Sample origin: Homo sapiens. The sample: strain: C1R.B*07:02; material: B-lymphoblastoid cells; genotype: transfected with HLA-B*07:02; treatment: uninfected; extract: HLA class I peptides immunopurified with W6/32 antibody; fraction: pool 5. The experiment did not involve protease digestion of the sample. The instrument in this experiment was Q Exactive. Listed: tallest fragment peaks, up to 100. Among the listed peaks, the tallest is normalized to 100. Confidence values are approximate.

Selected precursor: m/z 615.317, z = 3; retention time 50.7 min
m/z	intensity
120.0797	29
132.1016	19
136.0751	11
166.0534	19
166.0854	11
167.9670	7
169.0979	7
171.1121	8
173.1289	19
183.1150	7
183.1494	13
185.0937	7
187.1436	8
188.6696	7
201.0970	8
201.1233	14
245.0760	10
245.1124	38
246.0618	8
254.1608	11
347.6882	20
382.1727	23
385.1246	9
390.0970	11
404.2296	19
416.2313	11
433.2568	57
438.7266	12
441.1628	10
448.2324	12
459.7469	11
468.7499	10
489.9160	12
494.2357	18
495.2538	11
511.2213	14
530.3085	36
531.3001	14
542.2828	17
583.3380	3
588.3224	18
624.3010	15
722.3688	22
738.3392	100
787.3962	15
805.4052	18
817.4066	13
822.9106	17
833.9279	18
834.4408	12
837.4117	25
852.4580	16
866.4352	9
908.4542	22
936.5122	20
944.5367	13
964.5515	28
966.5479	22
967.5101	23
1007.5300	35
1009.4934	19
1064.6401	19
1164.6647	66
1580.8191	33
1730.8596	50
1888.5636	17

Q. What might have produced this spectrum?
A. LSAM[Oxidation]RFLTAVNLEHPE [0.99]

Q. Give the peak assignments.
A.
- 245.11: y2
- 382.17: y3
- 511.22: y4
- 624.30: y5
- 738.34: y6
- 837.41: y7
- 908.45: y8
- 1009.49: y9
- 1730.86: y15
- 201.12: b2
- 722.37: b6
- 936.51: b8
- 468.75: b8++
- 1007.53: b9
- 183.12: b2-H2O
- 459.75: b8-H2O++
- 173.13: a2
- 494.24: int(NLEH)
- 120.08: imm F

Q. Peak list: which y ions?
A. y2, y3, y4, y5, y6, y7, y8, y9 and y15.